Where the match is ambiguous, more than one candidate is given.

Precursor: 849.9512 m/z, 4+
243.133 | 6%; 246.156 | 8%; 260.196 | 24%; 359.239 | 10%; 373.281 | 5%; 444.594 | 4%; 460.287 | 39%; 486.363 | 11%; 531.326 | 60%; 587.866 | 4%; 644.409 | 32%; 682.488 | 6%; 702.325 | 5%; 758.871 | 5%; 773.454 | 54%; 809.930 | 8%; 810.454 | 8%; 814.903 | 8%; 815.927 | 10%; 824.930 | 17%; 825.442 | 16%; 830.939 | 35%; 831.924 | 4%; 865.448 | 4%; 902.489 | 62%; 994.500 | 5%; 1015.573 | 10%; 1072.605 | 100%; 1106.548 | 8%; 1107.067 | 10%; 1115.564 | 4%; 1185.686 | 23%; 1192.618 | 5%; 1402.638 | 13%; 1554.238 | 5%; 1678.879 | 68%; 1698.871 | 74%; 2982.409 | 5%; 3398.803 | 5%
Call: KVRDELSTADDGDIITLGSPQLGLEELATLAR
Confidence: fairly high
Alternatives: none close
PTMs: none | Chemical formula: C145H246N40O53 | Error: -0.8 ppm | Matched intensity: 58% | Bond coverage: 14 of 31 | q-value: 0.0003
Matched peaks: 246.156 [y2+]; 359.239 [y3+]; 460.287 [y4+]; 531.326 [y5+]; 644.409 [y6+]; 773.454 [y7+]; 902.489 [y8+]; 1015.573 [y9+]; 1072.605 [y10+]; 1185.686 [y11+]; 1115.564 [b10+]; 1402.638 [b13+]; 814.903 [b15++]; 865.448 [b16++]; 1106.548 [b21++]; 810.454 [b7-H2O+]; 243.133 [internal EL]

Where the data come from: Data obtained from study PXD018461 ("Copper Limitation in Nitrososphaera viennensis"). The biological source of the sample is Nitrososphaera viennensis EN76. Sample conditions: strain: EN76; material: cells; treatment: copper limitation (TETA chelator); time: 13 days; extract: TRIzol protein extract. Peptides were generated by digestion with trypsin. The spectra were recorded on Q Exactive Plus. Fragment peaks have been charge-reduced to 1+ wherever their charge could be determined.